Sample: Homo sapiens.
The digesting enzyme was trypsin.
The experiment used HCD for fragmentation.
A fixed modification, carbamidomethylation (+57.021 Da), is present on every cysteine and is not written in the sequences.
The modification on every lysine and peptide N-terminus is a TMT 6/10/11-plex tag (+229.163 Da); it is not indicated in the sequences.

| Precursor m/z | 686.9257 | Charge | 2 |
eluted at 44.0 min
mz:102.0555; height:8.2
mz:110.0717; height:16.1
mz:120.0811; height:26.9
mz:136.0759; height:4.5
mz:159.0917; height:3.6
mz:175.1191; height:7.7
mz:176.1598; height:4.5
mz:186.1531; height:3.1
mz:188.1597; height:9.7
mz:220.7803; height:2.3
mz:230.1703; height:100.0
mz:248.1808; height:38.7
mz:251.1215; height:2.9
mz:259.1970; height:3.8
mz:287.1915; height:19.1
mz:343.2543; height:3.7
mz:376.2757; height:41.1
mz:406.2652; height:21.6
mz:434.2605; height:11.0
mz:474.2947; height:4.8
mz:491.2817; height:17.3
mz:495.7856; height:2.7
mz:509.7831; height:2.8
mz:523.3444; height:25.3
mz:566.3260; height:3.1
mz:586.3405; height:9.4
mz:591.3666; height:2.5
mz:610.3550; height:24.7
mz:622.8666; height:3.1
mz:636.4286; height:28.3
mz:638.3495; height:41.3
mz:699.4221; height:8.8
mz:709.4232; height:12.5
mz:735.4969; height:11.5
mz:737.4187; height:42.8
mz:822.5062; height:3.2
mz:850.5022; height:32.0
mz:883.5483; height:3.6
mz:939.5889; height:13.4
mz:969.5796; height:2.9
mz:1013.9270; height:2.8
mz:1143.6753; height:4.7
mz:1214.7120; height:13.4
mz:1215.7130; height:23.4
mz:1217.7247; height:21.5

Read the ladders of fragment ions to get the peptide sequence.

Precursor record: m/z 686.9257 | charge 2+ | neutral mass 1371.837 Da.

With water plus a proton (19.018) as the starting point, the y ladder from the C-terminus reads:
y1 376.2757: +357.2579 = K(+229.16)
y2 523.3444: +147.0687 = F
y3 636.4286: +113.0842 = L/I
y4 735.4969: +99.0683 = V
y6 939.5889: +204.0920 = possibly F + G
Final y -> MH+: 433.26 = possibly F + G, after taking off the terminal +229.16

Series: b; read from: N-terminus; start: a proton (1.007):
b1 287.1915: +286.1842 = G with the terminal +229.16
b2 434.2605: +147.0690 = F
b3 491.2817: +57.0212 = G
b4 638.3495: +147.0678 = F
b5 737.4187: +99.0692 = V
b6 850.5022: +113.0835 = L/I
Subtract the last b ion from the whole peptide (MH+, less water): 504.33 = possibly F + K(+229.16)

matched_peptide = GFGFVLFK; calculated_mass = 1371.832 Da. The mass differences alone cannot distinguish L from I.

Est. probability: 0.99
Fragment annotation:
230.1703,tag ion
737.4187,b5
638.3495,b4
376.2757,y1
850.5022,b6
636.4286,y3
120.0811,imm F
523.3444,y2
610.3550,a4
406.2652,a2
287.1915,b1
491.2817,b3
939.5889,y6
709.4232,a5
735.4969,y4
434.2605,b2
259.1970,a1
822.5062,a6